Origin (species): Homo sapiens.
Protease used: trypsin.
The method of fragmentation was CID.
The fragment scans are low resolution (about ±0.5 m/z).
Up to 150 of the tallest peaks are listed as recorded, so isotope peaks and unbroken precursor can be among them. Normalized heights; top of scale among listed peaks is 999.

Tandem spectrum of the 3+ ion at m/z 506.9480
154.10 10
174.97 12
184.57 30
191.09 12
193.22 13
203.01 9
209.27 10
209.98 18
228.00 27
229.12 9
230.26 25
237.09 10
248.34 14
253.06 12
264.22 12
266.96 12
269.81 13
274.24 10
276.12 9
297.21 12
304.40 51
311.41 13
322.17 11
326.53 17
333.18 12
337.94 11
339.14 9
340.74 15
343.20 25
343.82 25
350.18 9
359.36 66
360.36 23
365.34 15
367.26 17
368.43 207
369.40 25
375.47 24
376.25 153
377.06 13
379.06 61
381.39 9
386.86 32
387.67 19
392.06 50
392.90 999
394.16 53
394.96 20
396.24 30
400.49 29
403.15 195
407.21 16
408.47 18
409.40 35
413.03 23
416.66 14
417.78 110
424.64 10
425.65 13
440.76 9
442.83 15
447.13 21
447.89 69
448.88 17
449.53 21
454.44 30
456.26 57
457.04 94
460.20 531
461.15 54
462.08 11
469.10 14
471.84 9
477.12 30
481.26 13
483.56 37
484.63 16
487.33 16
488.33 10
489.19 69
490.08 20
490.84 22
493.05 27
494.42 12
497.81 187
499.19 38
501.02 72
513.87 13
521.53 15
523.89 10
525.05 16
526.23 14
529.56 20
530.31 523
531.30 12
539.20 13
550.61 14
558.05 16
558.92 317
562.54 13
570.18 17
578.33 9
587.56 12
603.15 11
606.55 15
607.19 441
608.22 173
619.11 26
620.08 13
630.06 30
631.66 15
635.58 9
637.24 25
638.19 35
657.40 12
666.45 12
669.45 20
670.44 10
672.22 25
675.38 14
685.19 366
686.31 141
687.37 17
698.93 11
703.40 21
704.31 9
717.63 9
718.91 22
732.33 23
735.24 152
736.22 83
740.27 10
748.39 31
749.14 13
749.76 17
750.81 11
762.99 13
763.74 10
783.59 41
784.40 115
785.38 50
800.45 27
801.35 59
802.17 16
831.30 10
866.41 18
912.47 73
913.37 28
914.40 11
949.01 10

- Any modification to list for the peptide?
  Affirmative: a TMT 6/10/11-plex tag on the N-terminus.

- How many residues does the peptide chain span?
  Residues: 12.

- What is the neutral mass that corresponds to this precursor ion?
  By the relation M = (m/z − 1.00728) × 3, M is 1517.822 Da.

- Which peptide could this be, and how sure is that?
  (tmt)-VAVADVQFGPMR - almost certain

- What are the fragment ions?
  - y6++, 368.43
- b6++, 392.90
- y3, 403.15
- y7++, 417.78
- b7++, 457.04
- y4, 460.20
- y4 iso1, 461.15
- b3, 499.19
- b8++, 530.31
- b9++, 558.92
- y5, 607.19
- y5 iso1, 608.22
- b5, 685.19
- b5 iso1, 686.31
- y6, 735.24
- y6 iso1, 736.22
- b6, 784.40
- b6 iso1, 785.38
- b7, 912.47
- b7 iso1, 913.37

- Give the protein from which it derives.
  High affinity cAMP-specific and IBMX-insensitive 3',5'-cyclic phosphodiesterase 8A (PDE8A, O60658), residues 63 to 74.